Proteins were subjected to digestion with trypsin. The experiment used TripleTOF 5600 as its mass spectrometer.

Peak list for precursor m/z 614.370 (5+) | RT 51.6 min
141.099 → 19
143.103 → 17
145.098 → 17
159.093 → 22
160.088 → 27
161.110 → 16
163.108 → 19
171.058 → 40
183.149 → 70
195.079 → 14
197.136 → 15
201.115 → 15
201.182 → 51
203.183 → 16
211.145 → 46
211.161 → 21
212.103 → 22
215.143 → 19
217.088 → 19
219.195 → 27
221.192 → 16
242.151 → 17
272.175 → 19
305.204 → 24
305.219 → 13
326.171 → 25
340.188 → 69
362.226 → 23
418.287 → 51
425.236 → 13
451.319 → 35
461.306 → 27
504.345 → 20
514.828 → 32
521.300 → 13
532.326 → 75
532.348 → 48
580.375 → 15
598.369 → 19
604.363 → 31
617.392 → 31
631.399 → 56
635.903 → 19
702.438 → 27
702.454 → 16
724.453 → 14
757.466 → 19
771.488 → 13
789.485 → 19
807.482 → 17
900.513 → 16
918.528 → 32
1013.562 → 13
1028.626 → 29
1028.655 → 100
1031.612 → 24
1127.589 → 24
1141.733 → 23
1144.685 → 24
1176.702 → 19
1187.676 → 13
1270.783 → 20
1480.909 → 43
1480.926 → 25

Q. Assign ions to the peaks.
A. 272.175 -> y2 +PR, 1028.655 -> y6, 514.828 -> y6^2, 1141.733 -> y7 +L, 1270.783 -> y8 +E, 635.903 -> y8^2, 1480.909 -> y10 +PL, 532.348 -> b2 +(itraq8)-LN, 631.399 -> b3 +V, 702.438 -> b4 +A, 789.485 -> b5 +S, 918.528 -> b6 +E, 1031.612 -> b7 +L, 1144.685 -> b8 +I, 900.513 -> b6-H2O, 504.345 -> a2, 340.188 -> int. PLE

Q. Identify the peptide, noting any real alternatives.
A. (itraq8)-LNVASELIQTTIPLELPQVK(itraq8)PR 0.99

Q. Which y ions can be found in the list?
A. y2, y6, y7, y8 and y10.